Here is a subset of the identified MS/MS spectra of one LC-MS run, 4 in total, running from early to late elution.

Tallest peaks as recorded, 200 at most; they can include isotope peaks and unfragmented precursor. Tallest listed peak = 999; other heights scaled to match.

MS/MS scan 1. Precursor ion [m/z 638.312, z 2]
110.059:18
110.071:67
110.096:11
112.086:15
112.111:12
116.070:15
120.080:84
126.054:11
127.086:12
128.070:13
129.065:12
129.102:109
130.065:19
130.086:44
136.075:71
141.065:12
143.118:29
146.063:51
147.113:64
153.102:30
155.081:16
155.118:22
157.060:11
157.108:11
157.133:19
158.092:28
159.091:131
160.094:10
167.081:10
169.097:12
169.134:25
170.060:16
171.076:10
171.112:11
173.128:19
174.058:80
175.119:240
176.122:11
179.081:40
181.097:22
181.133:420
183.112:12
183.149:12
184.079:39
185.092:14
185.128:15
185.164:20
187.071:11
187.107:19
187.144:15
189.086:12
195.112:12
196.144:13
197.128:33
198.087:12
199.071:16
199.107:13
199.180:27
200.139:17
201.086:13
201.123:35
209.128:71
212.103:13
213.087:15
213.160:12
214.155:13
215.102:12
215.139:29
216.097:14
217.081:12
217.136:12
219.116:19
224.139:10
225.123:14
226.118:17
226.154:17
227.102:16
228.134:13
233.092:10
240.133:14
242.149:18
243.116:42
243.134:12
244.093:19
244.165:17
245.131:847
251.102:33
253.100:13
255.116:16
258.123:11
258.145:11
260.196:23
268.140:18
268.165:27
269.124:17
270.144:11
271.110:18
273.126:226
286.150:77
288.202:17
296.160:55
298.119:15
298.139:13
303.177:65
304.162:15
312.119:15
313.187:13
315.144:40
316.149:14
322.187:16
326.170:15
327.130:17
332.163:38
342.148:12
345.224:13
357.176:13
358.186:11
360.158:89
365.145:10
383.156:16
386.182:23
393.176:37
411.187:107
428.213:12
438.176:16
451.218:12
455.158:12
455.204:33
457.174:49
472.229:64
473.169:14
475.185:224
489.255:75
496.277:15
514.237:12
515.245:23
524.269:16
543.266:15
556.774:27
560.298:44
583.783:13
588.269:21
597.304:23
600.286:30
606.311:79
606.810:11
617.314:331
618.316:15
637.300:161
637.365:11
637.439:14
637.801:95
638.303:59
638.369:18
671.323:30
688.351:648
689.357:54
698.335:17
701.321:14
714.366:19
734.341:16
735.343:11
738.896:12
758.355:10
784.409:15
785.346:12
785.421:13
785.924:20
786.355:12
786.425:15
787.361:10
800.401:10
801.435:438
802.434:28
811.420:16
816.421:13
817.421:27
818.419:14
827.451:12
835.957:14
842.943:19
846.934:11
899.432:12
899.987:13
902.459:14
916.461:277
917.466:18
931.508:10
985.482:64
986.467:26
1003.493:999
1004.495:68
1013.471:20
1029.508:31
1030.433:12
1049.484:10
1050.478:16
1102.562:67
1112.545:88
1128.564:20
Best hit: [Acetyl]-MVSDIAGAWQR
Confidence: 0.99
Chemical formula: C55H86N16O17S
Protein's organism: Homo sapiens
Residues whose order the peaks leave open: none
Assignments: [(175.12, "y1"), (303.18, "y2"), (489.26, "y3"), (560.30, "y4"), (617.31, "y5"), (688.35, "y6"), (801.44, "y7"), (916.46, "y8"), (1003.49, "y9"), (1102.56, "y10"), (174.06, "b1"), (273.13, "b2"), (360.16, "b3"), (475.19, "b4"), (588.27, "b5"), (157.11, "y1-H2O"), (158.09, "y1-NH3"), (286.15, "y2-NH3"), (472.23, "y3-NH3"), (543.27, "y4-NH3"), (600.29, "y5-NH3"), (671.32, "y6-NH3"), (784.41, "y7-NH3"), (899.43, "y8-NH3"), (985.48, "y9-H2O"), (986.47, "y9-NH3"), (255.12, "b2-H2O"), (342.15, "b3-H2O"), (457.17, "b4-H2O"), (146.06, "a1"), (245.13, "a2"), (332.16, "a3"), (129.07, "int(AG)"), (157.13, "int(IA-CO)"), (169.10, "int(VS-H2O)"), (185.13, "int(IA)"), (187.11, "int(VS)"), (242.15, "int(IAG)"), (258.12, "int(AW)"), (298.14, "int(SDI-H2O)"), (313.19, "int(IAGA)"), (315.14, "int(WQ)"), (316.15, "int(SDI)"), (357.18, "int(DIAG)"), (386.18, "int(AWQ)"), (112.09, "imm. R-NH3"), (159.09, "imm. W"), (160.09, "imm. W isotope"), (176.12, "y1 isotope"), (618.32, "y5 isotope"), (689.36, "y6 isotope"), (802.43, "y7 isotope"), (917.47, "y8 isotope"), (1004.50, "y9 isotope")]

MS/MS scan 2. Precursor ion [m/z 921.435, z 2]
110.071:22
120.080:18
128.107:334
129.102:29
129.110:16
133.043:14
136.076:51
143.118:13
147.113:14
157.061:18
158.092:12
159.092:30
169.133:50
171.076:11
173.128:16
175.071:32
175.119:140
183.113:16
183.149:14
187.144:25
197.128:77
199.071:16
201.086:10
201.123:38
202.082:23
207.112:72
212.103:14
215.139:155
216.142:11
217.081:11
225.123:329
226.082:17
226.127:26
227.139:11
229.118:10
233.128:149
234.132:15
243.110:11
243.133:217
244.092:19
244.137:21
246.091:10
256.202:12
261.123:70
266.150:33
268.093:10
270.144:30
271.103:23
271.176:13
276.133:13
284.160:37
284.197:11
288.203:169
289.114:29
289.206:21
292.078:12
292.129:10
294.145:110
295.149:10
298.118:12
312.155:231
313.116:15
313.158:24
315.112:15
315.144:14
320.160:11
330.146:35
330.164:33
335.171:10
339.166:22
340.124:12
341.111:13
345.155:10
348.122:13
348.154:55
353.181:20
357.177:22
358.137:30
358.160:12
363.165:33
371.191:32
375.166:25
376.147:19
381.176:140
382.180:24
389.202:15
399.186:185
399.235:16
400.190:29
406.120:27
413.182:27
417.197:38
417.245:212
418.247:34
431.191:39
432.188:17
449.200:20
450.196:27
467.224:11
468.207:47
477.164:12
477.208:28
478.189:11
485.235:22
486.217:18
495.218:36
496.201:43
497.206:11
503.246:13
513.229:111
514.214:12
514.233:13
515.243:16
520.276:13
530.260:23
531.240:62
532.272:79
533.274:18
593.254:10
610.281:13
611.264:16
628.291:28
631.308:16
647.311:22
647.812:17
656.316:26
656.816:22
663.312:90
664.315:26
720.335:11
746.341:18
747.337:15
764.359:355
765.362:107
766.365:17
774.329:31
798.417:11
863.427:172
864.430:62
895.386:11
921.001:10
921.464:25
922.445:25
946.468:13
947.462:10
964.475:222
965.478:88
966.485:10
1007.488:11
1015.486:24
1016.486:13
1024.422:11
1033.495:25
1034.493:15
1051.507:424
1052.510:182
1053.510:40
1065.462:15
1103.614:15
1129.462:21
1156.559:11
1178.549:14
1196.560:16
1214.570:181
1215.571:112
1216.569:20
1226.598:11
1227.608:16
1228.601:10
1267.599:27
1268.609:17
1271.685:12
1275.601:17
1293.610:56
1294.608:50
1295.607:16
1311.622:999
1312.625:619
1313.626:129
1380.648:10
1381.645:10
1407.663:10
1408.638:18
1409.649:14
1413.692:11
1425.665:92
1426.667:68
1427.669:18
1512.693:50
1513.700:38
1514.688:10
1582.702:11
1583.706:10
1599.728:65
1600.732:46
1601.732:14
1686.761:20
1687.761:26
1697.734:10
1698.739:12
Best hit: [Acetyl]-ISSSNPYSTVTMDELR
Confidence: 0.99
Chemical formula: C77H124N20O30S
Protein's organism: Homo sapiens
Residues whose order the peaks leave open: none
Assignments: [(175.12, "y1"), (288.20, "y2"), (417.25, "y3"), (532.27, "y4"), (663.31, "y5"), (764.36, "y6"), (863.43, "y7"), (964.48, "y8"), (1051.51, "y9"), (1214.57, "y10"), (1311.62, "y11"), (656.32, "y11 2+"), (1425.67, "y12"), (1512.69, "y13"), (1599.73, "y14"), (1686.76, "y15"), (243.13, "b2"), (330.16, "b3"), (417.20, "b4"), (531.24, "b5"), (628.29, "b6"), (158.09, "y1-NH3"), (271.18, "y2-NH3"), (399.24, "y3-H2O"), (515.24, "y4-NH3"), (946.47, "y8-H2O"), (1033.50, "y9-H2O"), (1196.56, "y10-H2O"), (1293.61, "y11-H2O"), (647.31, "y11-H2O 2+"), (1407.66, "y12-H2O"), (1408.64, "y12-NH3"), (1582.70, "y14-NH3"), (225.12, "b2-H2O"), (312.16, "b3-H2O"), (399.19, "b4-H2O"), (513.23, "b5-H2O"), (514.21, "b5-NH3"), (610.28, "b6-H2O"), (611.26, "b6-NH3"), (774.33, "b7-NH3"), (128.11, "a1"), (215.14, "a2"), (389.20, "a4"), (503.25, "a5"), (157.06, "int(SS-H2O)"), (173.13, "int(TV-CO)"), (175.07, "int(SS)"), (183.11, "int(TV-H2O)"), (201.12, "int(TV)"), (202.08, "int(SN)"), (212.10, "int(NP)"), (233.13, "int(PY-CO)"), (261.12, "int(PY)"), (271.10, "int(SSN-H2O)"), (289.11, "int(SSN)"), (330.15, "int(PYS-H2O)"), (348.12, "int(TMD)"), (348.15, "int(PYS)"), (358.16, "int(DEL)"), (375.17, "int(NPY)"), (376.15, "int(SSSN)"), (449.20, "int(PYST)"), (477.16, "int(TMDE)"), (136.08, "imm. Y"), (129.11, "a1 isotope"), (216.14, "a2 isotope"), (226.13, "b2-H2O isotope"), (234.13, "int(PY-CO) isotope"), (244.14, "b2 isotope"), (289.21, "y2 isotope"), (313.16, "b3-H2O isotope"), (400.19, "b4-H2O isotope"), (418.25, "y3 isotope"), (514.23, "b5-H2O isotope"), (533.27, "y4 isotope"), (647.81, "y11-H2O 2+ isotope"), (656.82, "y11 2+ isotope"), (664.32, "y5 isotope"), (765.36, "y6 isotope"), (766.37, "y6 2nd isotope"), (864.43, "y7 isotope"), (965.48, "y8 isotope"), (966.49, "y8 2nd isotope"), (1034.49, "y9-H2O isotope"), (1052.51, "y9 isotope"), (1053.51, "y9 2nd isotope"), (1215.57, "y10 isotope"), (1216.57, "y10 2nd isotope"), (1294.61, "y11-H2O isotope"), (1295.61, "y11-H2O 2nd isotope"), (1312.63, "y11 isotope"), (1313.63, "y11 2nd isotope"), (1409.65, "y12-NH3 isotope"), (1426.67, "y12 isotope"), (1427.67, "y12 2nd isotope"), (1513.70, "y13 isotope"), (1583.71, "y14-NH3 isotope"), (1600.73, "y14 isotope"), (1601.73, "y14 2nd isotope"), (1687.76, "y15 isotope")]

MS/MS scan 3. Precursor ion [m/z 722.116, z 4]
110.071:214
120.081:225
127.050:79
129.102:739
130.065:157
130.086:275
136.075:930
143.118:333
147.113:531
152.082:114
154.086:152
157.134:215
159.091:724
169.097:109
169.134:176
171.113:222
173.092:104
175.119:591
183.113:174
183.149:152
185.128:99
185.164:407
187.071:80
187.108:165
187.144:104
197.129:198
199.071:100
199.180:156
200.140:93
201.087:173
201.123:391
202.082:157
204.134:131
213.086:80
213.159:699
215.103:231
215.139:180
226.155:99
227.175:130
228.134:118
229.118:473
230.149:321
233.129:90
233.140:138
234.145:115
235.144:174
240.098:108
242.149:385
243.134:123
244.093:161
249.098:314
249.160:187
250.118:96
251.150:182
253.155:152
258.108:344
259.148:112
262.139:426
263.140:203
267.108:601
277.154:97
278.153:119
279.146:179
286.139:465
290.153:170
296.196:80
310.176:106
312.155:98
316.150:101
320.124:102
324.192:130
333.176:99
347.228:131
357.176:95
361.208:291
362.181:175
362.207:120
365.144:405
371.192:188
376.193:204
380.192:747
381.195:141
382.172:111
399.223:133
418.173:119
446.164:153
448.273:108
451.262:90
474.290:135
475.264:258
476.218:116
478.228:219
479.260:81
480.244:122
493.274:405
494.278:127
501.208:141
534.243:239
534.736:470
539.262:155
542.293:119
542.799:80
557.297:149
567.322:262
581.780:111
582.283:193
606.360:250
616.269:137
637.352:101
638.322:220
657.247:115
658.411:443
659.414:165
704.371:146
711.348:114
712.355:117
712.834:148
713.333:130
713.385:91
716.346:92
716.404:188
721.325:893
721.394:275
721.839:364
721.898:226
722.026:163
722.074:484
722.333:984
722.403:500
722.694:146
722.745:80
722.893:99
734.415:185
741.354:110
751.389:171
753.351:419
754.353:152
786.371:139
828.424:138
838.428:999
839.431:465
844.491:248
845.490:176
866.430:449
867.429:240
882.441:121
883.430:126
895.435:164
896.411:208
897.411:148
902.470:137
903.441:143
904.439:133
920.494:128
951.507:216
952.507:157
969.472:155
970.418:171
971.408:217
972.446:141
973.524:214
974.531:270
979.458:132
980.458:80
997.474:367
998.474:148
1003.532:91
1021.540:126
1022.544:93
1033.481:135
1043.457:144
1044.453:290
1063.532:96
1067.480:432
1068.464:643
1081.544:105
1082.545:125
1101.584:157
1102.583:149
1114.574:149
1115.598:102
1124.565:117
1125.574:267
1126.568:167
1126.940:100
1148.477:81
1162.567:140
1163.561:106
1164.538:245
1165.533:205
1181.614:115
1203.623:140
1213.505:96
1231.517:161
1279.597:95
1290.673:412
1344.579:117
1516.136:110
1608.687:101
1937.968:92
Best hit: EHIIIQWTKPESDGGNEISNYLVDK
Confidence: 0.99
Chemical formula: C128H197N33O43
Protein's organism: Homo sapiens
Residues whose order the peaks leave open: E1-H2, K9-N16
Assignments: [(147.11, "y1"), (262.14, "y2"), (361.21, "y3"), (474.29, "y4"), (637.35, "y5"), (751.39, "y6"), (838.43, "y7"), (951.51, "y8"), (267.11, "b2"), (380.19, "b3"), (493.27, "b4"), (606.36, "b5"), (734.42, "b6"), (920.49, "b7"), (1021.54, "b8"), (903.44, "b16 2+"), (712.36, "b19 3+"), (129.10, "y1-H2O"), (130.09, "y1-NH3"), (310.18, "y5-H2O 2+"), (1063.53, "y9-NH3"), (249.10, "b2-H2O"), (362.18, "b3-H2O"), (475.26, "b4-H2O"), (716.40, "b6-H2O"), (1003.53, "b8-H2O"), (357.18, "int(NEI)"), (365.14, "int(SNY)"), (478.23, "int(ISNY)"), (110.07, "imm. H"), (136.08, "imm. Y"), (159.09, "imm. W"), (362.21, "y3 isotope"), (381.20, "b3 isotope"), (494.28, "b4 isotope"), (839.43, "y7 isotope"), (952.51, "y8 isotope"), (1022.54, "b8 isotope")]

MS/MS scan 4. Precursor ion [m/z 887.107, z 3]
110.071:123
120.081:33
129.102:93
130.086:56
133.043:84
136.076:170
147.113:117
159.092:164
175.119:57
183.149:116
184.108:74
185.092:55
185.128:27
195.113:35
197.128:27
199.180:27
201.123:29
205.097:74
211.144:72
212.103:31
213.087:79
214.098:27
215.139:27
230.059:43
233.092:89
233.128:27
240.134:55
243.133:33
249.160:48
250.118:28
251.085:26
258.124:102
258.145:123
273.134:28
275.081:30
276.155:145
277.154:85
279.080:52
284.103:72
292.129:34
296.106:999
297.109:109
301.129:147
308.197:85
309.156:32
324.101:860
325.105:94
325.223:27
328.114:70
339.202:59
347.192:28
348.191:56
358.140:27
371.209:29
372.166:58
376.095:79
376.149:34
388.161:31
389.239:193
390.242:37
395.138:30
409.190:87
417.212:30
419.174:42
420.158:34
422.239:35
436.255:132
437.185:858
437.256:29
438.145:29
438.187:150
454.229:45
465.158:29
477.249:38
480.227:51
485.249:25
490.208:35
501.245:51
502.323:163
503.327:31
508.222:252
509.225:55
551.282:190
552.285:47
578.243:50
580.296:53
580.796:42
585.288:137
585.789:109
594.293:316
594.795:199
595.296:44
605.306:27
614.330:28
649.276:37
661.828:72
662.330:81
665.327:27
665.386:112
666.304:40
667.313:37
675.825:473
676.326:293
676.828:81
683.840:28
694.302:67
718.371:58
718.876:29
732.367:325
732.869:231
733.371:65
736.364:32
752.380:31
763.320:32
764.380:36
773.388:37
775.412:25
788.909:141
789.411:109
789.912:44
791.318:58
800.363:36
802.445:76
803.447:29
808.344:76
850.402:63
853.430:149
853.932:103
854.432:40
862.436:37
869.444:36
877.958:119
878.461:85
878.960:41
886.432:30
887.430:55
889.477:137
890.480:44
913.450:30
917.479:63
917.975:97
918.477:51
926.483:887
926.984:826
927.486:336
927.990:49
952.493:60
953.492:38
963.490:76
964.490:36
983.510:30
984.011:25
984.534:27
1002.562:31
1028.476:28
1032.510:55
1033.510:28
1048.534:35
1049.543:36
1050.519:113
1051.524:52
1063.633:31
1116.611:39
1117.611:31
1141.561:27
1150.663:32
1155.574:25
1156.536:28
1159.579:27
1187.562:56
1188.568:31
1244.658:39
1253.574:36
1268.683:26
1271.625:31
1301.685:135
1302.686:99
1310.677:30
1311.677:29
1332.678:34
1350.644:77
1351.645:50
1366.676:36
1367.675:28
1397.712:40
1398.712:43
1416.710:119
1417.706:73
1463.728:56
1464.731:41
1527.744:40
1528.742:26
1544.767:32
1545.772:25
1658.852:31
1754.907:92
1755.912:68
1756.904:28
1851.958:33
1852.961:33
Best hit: C[Carbamidomethyl]YLAWNPPLQDGGANISHYIIEK
Confidence: 0.99
Chemical formula: C121H179N31O35S
Protein's organism: Homo sapiens
Residues whose order the peaks leave open: C1-Y2, P8-L9, G13-A14
Assignments: [(147.11, "y1"), (276.16, "y2"), (389.24, "y3"), (502.32, "y4"), (665.39, "y5"), (802.45, "y6"), (889.48, "y7"), (1002.56, "y8"), (1116.61, "y9"), (1244.66, "y11"), (1301.69, "y12"), (1416.71, "y13"), (1544.77, "y14"), (1754.91, "y16"), (877.96, "y16 2+"), (1851.96, "y17"), (926.48, "y17 2+"), (983.51, "y18 2+"), (324.10, "b2"), (437.19, "b3"), (508.22, "b4"), (694.30, "b5"), (808.34, "b6"), (129.10, "y1-H2O"), (130.09, "y1-NH3"), (258.15, "y2-H2O"), (1398.71, "y13-H2O"), (1527.74, "y14-NH3"), (764.38, "y14-NH3 2+"), (869.44, "y16-NH3 2+"), (917.48, "y17-H2O 2+"), (917.98, "y17-NH3 2+"), (419.17, "b3-H2O"), (490.21, "b4-H2O"), (791.32, "b6-NH3"), (133.04, "a1"), (296.11, "a2"), (409.19, "a3"), (480.23, "a4"), (666.30, "a5"), (183.15, "int(PL-CO)"), (184.11, "int(NP-CO)"), (185.13, "int(LA)"), (195.11, "int(PP)"), (201.12, "int(IS)"), (211.14, "int(PL)"), (212.10, "int(NP)"), (215.14, "int(IE-CO)"), (243.13, "int(IE)"), (249.16, "int(YL-CO)"), (258.12, "int(AW)"), (273.13, "int(WN-CO)"), (277.15, "int(YL)"), (301.13, "int(WN)"), (308.20, "int(PPL)"), (309.16, "int(NPP)"), (339.20, "int(PLQ)"), (348.19, "int(YLA)"), (371.21, "int(LAW)"), (372.17, "int(AWN)"), (388.16, "int(SHY)"), (422.24, "int(NPPL)"), (436.26, "int(PPLQ)"), (454.23, "int(PLQD)"), (485.25, "int(LAWN)"), (501.25, "int(ISHY)"), (551.28, "int(PPLQD)"), (110.07, "imm. H"), (136.08, "imm. Y"), (159.09, "imm. W"), (297.11, "a2 isotope"), (325.11, "b2 isotope"), (390.24, "y3 isotope"), (437.26, "int(PPLQ) isotope"), (438.19, "b3 isotope"), (503.33, "y4 isotope"), (509.23, "b4 isotope"), (552.29, "int(PPLQD) isotope"), (803.45, "y6 isotope"), (878.46, "y16 2+ isotope"), (878.96, "y16 2+ 2nd isotope"), (890.48, "y7 isotope"), (918.48, "y17-NH3 2+ isotope"), (926.98, "y17 2+ isotope"), (927.49, "y17 2+ 2nd isotope"), (927.99, "y17 2+ 3rd isotope"), (984.01, "y18 2+ isotope"), (1117.61, "y9 isotope"), (1302.69, "y12 isotope"), (1417.71, "y13 isotope"), (1528.74, "y14-NH3 isotope"), (1545.77, "y14 isotope"), (1755.91, "y16 isotope"), (1756.90, "y16 2nd isotope"), (1852.96, "y17 isotope")]

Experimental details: This sample is of Homo sapiens origin. Sample details: clinical group: histologically normal; time: adult; material: heart; extract: SDS-PAGE gel protein fractionation; method: gel fractionation, LTQ Orbitrap Elite; fraction: 08. The protease used was trypsin. Fragmentation = HCD.